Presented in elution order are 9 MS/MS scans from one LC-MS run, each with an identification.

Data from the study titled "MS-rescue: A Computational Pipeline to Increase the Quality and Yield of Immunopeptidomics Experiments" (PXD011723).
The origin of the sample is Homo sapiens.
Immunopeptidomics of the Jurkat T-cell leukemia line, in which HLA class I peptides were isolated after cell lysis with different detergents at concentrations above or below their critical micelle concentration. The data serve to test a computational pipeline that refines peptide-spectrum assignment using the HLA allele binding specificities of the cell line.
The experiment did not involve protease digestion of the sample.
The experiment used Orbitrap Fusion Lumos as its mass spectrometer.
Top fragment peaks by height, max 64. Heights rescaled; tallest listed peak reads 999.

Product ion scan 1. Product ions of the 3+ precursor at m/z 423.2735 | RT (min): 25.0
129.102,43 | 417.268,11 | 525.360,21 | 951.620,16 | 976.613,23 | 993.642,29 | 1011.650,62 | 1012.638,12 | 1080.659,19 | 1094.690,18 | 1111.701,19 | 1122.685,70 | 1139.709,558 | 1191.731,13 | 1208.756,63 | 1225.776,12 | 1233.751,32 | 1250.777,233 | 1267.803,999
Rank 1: RVLRQALRQK
Assignment confidence: 0.90
Alternatives: n/a
PTMs: none
Precursor error: -0.8 ppm
Backbone bonds with an ion: 4 of 9
Order not shown by the fragments: L3-R4, Q5-R8, Q9-K10
Fragment matches:
129.102	y1-H2O
417.268	parent-H2O 3+
525.360	b4
976.613	b8-NH3
993.642	b8
1012.638	y8
1094.690	y9-NH3
1111.701	y9
1267.803	parent

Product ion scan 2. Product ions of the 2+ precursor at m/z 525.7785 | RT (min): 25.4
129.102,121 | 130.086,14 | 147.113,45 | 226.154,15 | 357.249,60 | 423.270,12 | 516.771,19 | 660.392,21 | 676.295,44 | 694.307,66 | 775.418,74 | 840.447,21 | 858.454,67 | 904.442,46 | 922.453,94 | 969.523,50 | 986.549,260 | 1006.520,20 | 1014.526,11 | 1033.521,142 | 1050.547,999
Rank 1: KM[+15.9949]DTTTPLK
Assignment confidence: 0.99
Alternatives: n/a
PTMs: oxidation on M2
Precursor error: -0.2 ppm
Backbone bonds with an ion: 5 of 8
Protein: Negative elongation factor A (NELFA, Q9H3P2)
Order not shown by the fragments: P7-L8
Fragment matches:
129.102	y1-H2O
130.086	y1-NH3
147.113	y1
357.249	y3
516.771	parent-H2O 2+
660.392	y6
676.295	b6-H2O
694.307	b6
775.418	y7
840.447	b8-CH4SO
858.454	y8-CH4SO
904.442	b8
922.453	y8
1050.547	parent

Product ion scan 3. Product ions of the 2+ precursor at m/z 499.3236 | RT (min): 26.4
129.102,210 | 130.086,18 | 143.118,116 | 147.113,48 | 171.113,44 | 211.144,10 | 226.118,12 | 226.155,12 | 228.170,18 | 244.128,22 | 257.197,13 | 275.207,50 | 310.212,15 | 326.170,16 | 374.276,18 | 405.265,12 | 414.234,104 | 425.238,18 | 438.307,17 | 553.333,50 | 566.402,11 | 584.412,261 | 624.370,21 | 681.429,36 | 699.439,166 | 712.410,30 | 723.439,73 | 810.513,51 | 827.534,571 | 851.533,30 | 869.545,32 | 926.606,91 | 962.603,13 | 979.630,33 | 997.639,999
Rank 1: AVKDPLVKK
Assignment confidence: 0.99
Alternatives: n/a
PTMs: none
Precursor error: -0.5 ppm
Backbone bonds with an ion: 7 of 8
Protein: Integrator complex subunit 12 (INTS12, Q96CB8)
Order not shown by the fragments: P5-L6
Fragment matches:
129.102	y1-H2O
130.086	y1-NH3
143.118	a2
147.113	y1
171.113	b2
211.144	int(PL)
228.170	int(VK)
244.128	int(KD)
257.197	y2-H2O
275.207	y2
310.212	int(PLV)
326.170	int(DPL)
374.276	y3
405.265	y7-H2O 2+
414.234	b4
425.238	int(DPLV)
438.307	int(PLVK)
584.412	y5
624.370	b6
681.429	y6-H2O
699.439	y6
723.439	b7
810.513	y7-NH3
827.534	y7
851.533	b8
926.606	y8
997.639	parent

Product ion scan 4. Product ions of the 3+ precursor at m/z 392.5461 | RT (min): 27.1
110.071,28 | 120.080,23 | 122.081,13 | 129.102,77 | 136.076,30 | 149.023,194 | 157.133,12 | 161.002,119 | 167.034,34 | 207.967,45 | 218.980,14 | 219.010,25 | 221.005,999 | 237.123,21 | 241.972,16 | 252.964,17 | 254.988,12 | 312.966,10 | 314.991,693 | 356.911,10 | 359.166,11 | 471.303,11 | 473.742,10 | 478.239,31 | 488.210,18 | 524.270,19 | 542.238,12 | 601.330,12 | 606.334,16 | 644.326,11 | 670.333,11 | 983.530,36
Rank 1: KTYLKGM[+15.9949]RY
Assignment confidence: 0.90
Alternatives: n/a
PTMs: oxidation on M7
Precursor error: -0.3 ppm
Backbone bonds with an ion: 4 of 8
Protein: S-adenosyl-L-methionine-dependent tRNA 4-demethylwyosine synthase TYW1 (TYW1, Q9NV66)
Order not shown by the fragments: Y3-L4, G6-Y9
Fragment matches:
136.076	Imm-Y
473.742	y7 2+
478.239	y4-CH4SO
524.270	y8 2+
542.238	y4
606.334	y5-CH4SO
670.333	y5
983.530	y8-CH4SO

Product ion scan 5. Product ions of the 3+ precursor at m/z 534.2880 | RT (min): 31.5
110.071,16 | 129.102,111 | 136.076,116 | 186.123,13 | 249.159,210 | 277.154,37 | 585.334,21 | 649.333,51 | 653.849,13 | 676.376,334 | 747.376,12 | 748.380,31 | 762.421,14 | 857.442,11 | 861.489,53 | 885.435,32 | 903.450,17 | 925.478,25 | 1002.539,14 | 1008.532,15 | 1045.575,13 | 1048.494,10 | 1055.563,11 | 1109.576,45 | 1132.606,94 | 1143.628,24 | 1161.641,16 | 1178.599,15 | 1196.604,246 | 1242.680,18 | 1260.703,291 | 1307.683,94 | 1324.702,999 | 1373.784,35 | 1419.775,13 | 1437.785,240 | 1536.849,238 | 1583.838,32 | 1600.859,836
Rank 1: YIKSTM[+15.9949]GKPQRLY
Assignment confidence: 0.99
Alternatives: n/a
PTMs: oxidation on M6
Precursor error: -1.3 ppm
Backbone bonds with an ion: 9 of 12
Protein: Large ribosomal subunit protein uL1 (RPL10A, P62906)
Order not shown by the fragments: G7-K8, P9-R11
Fragment matches:
136.076	Imm-Y
186.123	int(GK)
249.159	a2
277.154	b2
653.849	b11 2+
676.376	y5
861.489	y7
925.478	b8
1008.532	y8
1045.575	y9-CH4SO
1109.576	y9
1132.606	y10-CH4SO
1178.599	y10-H2O
1196.604	y10
1260.703	y11-CH4SO
1307.683	y11-NH3
1324.702	y11
1373.784	y12-CH4SO
1419.775	b12
1437.785	y12

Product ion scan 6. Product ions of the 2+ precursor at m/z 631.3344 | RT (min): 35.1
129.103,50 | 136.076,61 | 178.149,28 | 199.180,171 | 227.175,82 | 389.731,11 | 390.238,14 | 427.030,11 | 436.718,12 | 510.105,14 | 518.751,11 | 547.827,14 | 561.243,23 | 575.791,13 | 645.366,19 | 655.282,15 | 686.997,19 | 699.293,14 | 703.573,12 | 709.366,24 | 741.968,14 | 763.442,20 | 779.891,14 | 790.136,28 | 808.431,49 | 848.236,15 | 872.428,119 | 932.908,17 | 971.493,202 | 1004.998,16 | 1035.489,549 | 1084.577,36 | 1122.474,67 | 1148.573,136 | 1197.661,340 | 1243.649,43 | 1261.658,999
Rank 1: LLYYSRTM[+15.9949]AK
Assignment confidence: 0.90
Alternatives: n/a
PTMs: oxidation on M8
Precursor error: +0.5 ppm
Backbone bonds with an ion: 4 of 9
Protein: Small integral membrane protein 26 (SMIM26, A0A096LP01)
Order not shown by the fragments: S5-K10
Fragment matches:
129.103	y1-H2O
136.076	Imm-Y
199.180	a2
227.175	b2
390.238	b3
436.718	y7 2+
645.366	y6-CH4SO
709.366	y6
808.431	y7-CH4SO
872.428	y7
971.493	y8-CH4SO
1035.489	y8
1084.577	y9-CH4SO
1148.573	y9
1261.658	parent

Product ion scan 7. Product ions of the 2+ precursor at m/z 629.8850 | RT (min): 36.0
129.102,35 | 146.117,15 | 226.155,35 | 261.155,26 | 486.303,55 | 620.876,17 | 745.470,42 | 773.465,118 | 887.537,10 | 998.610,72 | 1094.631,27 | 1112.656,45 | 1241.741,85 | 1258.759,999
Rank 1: RLFVGSIPKNK
Assignment confidence: 0.90
Alternatives: n/a
PTMs: none
Precursor error: -0.2 ppm
Backbone bonds with an ion: 3 of 10
Protein: Heterogeneous nuclear ribonucleoprotein R (HNRNPR, O43390)
Order not shown by the fragments: R1-I7, P8-K9
Fragment matches:
129.102	y1-H2O
261.155	y2
486.303	y4
620.876	parent-H2O 2+
745.470	a7
773.465	b7
998.610	b9
1112.656	b10
1258.759	parent

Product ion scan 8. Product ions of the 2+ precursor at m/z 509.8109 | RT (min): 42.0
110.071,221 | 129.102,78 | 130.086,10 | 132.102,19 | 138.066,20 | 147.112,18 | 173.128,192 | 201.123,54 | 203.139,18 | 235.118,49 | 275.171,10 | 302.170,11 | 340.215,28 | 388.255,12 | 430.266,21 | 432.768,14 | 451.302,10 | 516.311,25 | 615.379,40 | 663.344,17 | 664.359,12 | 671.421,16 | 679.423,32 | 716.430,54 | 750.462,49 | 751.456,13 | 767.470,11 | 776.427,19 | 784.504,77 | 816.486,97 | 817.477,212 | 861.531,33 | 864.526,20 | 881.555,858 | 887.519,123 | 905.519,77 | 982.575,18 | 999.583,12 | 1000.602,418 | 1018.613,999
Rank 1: HPIRVVNAL
Assignment confidence: 0.98
Alternatives: n/a
PTMs: none
Precursor error: -1.1 ppm
Backbone bonds with an ion: 5 of 8
Protein: Armadillo-like helical domain-containing protein 3 (ARMH3, Q5T2E6)
Order not shown by the fragments: R4-N7
Fragment matches:
110.071	Imm-H
132.102	y1
203.139	y2
235.118	b2
432.768	y8-NH3 2+
671.421	y6
679.423	int(PIRVVN)
767.470	y7-NH3
784.504	y7
816.486	b7
864.526	y8-NH3
881.555	y8
887.519	b8
1018.613	parent

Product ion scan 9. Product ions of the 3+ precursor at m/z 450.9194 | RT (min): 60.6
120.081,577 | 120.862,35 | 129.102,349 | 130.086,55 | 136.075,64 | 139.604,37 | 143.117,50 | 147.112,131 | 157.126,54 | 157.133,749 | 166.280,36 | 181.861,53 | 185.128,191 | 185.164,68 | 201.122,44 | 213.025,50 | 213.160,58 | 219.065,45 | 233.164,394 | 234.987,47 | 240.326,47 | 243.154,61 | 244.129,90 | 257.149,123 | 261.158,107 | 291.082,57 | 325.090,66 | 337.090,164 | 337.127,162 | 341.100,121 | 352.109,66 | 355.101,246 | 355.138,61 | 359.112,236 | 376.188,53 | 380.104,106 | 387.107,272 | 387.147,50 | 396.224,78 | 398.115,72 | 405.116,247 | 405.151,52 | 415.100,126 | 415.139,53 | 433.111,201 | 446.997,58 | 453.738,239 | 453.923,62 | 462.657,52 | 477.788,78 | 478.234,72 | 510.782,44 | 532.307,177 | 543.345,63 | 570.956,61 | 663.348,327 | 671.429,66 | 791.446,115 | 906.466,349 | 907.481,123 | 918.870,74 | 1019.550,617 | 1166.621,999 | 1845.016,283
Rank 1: ALFLDKMGSLQK
Assignment confidence: 0.99
Alternatives: n/a
PTMs: none
Precursor error: -1.0 ppm
Backbone bonds with an ion: 7 of 11
Protein: Erythroid differentiation-related factor 1 (EDRF1, Q3B7T1)
Order not shown by the fragments: A1-L2, G8-Q11
Fragment matches:
120.081	Imm-F
129.102	y1-H2O
130.086	y1-NH3
147.112	y1
157.133	a2
185.128	b2
201.122	int(SL)
233.164	int(LF-CO)
244.129	int(DK)
261.158	int(LF)
376.188	int(FLD)
396.224	y7 2+
453.738	y8 2+
532.307	y5
663.348	y6
791.446	y7
906.466	y8
1019.550	y9
1166.621	y10